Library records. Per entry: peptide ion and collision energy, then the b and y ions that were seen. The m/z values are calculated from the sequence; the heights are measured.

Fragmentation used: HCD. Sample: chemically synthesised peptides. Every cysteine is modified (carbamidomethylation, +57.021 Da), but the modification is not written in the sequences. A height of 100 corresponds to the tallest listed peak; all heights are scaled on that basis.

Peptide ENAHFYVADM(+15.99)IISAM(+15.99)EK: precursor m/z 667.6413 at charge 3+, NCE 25
147.113 [3%] y1, 276.155 [2%] y2, 347.676 [8%] y6^2, 404.218 [2%] y7^2, 423.191 [7%] y3, 431.198 [2%] b7^2, 452.189 [2%] b4, 466.717 [1%] b8^2, 477.735 [7%] y8^2, 494.228 [14%] y4,
524.230 [21%] b9^2, 535.249 [4%] y9^2, 570.767 [2%] y10^2, 581.260 [80%] y5, 597.748 [45%] b10^2, 599.257 [5%] b5, 620.302 [2%] y11^2, 654.290 [7%] b11^2, 694.344 [100%] y6, 710.832 [2%] b12^2,
762.321 [10%] b6, 807.428 [27%] y7, 861.389 [21%] b7, 863.384 [2%] b15^2, 932.426 [13%] b8, 954.463 [3%] y8, 1047.453 [19%] b9, 1069.490 [3%] y9, 1140.527 [2%] y10, 1194.488 [24%] b10,
1307.573 [8%] b11

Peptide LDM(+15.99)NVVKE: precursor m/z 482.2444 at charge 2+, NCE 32
148.060 [23%] y1, 229.118 [23%] b2, 276.155 [100%] y2, 368.189 [4%] y6^2, 375.224 [38%] y3, 376.154 [13%] b3, 474.292 [9%] y4, 490.197 [16%] b4, 588.335 [21%] y5, 589.265 [26%] b5,
688.333 [5%] b6, 735.371 [35%] y6, 850.398 [71%] y7

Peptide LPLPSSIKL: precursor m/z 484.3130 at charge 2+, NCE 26
132.102 [4%] y1, 211.144 [49%] b2, 260.197 [8%] y2, 322.703 [10%] y6^2, 324.228 [18%] b3, 379.245 [9%] y7^2, 418.766 [2%] b8^2, 427.771 [78%] y8^2, 460.313 [1%] y4, 547.345 [3%] y5,
595.345 [5%] b6, 644.398 [100%] y6, 708.429 [11%] b7, 757.482 [31%] y7, 836.524 [4%] b8, 854.535 [25%] y8

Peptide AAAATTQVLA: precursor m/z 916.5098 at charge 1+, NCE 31
214.119 [53%] b3, 285.156 [63%] b4, 386.203 [55%] b5, 487.251 [26%] b6, 615.310 [62%] b7, 714.378 [100%] b8

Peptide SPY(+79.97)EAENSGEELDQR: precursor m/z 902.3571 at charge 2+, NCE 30
175.119 [10%] y1, 185.092 [16%] b2, 303.178 [100%] y2, 418.204 [24%] y3, 428.122 [22%] b3, 531.289 [18%] y4, 557.164 [70%] b4, 628.201 [38%] b5, 660.331 [23%] y5, 757.244 [29%] b6,
789.374 [10%] y6, 846.395 [39%] y7, 858.841 [43%] y14^2, 871.287 [18%] b7, 933.427 [58%] y8, 958.319 [4%] b8, 1047.470 [71%] y9, 1176.513 [56%] y10, 1247.550 [55%] y11, 1376.592 [33%] y12

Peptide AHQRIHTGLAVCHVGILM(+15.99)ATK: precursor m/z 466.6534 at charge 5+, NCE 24
147.113 [8%] y1, 209.103 [5%] b2, 233.620 [6%] y4^2, 248.160 [11%] y2, 290.162 [12%] y5^2, 301.163 [3%] b8^3, 319.198 [36%] y3, 338.858 [3%] b9^3, 372.207 [7%] b6^2, 415.555 [2%] y11^3,
422.730 [2%] b7^2, 439.234 [2%] y12^3, 451.241 [23%] b8^2, 493.279 [5%] y9^2, 494.590 [16%] b13^3, 507.783 [28%] b9^2, 527.612 [11%] b14^3, 543.302 [31%] b10^2, 546.620 [75%] b15^3, 573.294 [22%] y10^2,
579.317 [19%] y5, 584.314 [100%] b16^3, 592.836 [6%] b11^2, 606.347 [2%] b5, 612.999 [6%] y17^3, 622.009 [39%] b17^3, 622.828 [15%] y11^2, 658.347 [17%] y12^2, 671.021 [3%] b18^3, 672.851 [6%] b12^2,
714.889 [1%] y13^2, 741.381 [5%] b13^2, 743.406 [1%] b6, 749.423 [13%] y7, 819.426 [7%] b15^2, 848.491 [2%] y8, 875.968 [6%] b16^2

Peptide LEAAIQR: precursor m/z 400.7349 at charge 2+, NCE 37
175.119 [80%] y1, 243.134 [29%] b2, 303.178 [18%] y2, 314.171 [4%] b3, 385.208 [2%] b4, 416.262 [16%] y3, 487.299 [26%] y4, 558.336 [100%] y5, 687.378 [39%] y6

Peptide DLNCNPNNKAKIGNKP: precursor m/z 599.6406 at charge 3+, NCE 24
116.071 [45%] y1, 229.118 [21%] b2, 343.161 [7%] b3, 364.227 [2%] y7^2, 415.230 [3%] y4, 503.192 [3%] b4, 528.314 [5%] y5, 590.844 [30%] y11^2, 617.235 [2%] b5, 635.304 [2%] b11^2,
647.865 [15%] y12^2, 691.846 [5%] b12^2, 727.880 [44%] y13^2, 777.378 [4%] b14^2, 784.902 [62%] y14^2, 841.426 [100%] b15^2

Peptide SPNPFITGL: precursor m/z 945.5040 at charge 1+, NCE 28
185.092 [8%] b2, 290.171 [4%] y3, 299.135 [13%] b3, 396.188 [9%] b4, 403.255 [5%] y4, 543.256 [75%] b5, 550.324 [2%] y5, 647.376 [93%] y6, 656.340 [100%] b6, 757.388 [31%] b7,
761.419 [10%] y7, 814.409 [11%] b8, 858.472 [4%] y8

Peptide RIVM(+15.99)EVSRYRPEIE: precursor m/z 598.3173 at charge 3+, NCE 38
148.060 [48%] y1, 258.652 [8%] b4^2, 261.145 [22%] y2, 270.192 [8%] b2, 323.173 [8%] b5^2, 369.261 [22%] b3, 416.223 [2%] b7^2, 481.756 [16%] y7^2, 487.240 [20%] y4, 494.274 [3%] b8^2,
516.296 [13%] b4, 525.272 [8%] y8^2, 574.807 [100%] y9^2, 575.805 [9%] b9^2, 639.328 [11%] y10^2, 643.341 [10%] y5, 645.339 [59%] b5, 653.856 [4%] b10^2, 744.407 [21%] b6, 762.380 [6%] y12^2,
806.404 [23%] y6, 818.922 [5%] y13^2

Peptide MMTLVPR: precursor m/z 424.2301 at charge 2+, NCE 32
175.119 [6%] y1, 263.088 [11%] b2, 272.172 [20%] y2, 364.136 [5%] b3, 371.240 [19%] y3, 484.324 [26%] y4, 585.372 [100%] y5, 716.412 [27%] y6

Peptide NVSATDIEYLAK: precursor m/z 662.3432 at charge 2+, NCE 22
147.113 [2%] y1, 214.119 [58%] b2, 218.150 [4%] y2, 301.151 [15%] b3, 331.234 [2%] y3, 372.188 [8%] b4, 473.235 [3%] b5, 494.297 [3%] y4, 555.787 [2%] y10^2, 588.262 [1%] b6,
605.322 [13%] y11^2, 623.340 [4%] y5, 736.424 [4%] y6, 830.389 [1%] b8, 851.451 [12%] y7, 952.499 [46%] y8, 1023.536 [25%] y9, 1106.536 [1%] b10, 1110.568 [100%] y10

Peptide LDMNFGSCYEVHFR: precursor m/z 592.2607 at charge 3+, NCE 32
175.119 [47%] y1, 229.118 [78%] b2, 230.127 [14%] y3^2, 322.187 [54%] y2, 459.246 [100%] y3, 505.729 [15%] y7^2, 549.245 [29%] y8^2, 558.315 [62%] y4, 577.756 [43%] y9^2, 651.290 [47%] y10^2,
687.357 [74%] y5, 708.312 [17%] y11^2, 773.832 [14%] y12^2, 850.421 [85%] y6, 1010.451 [51%] y7, 1097.483 [44%] y8, 1154.505 [94%] y9, 1301.573 [23%] y10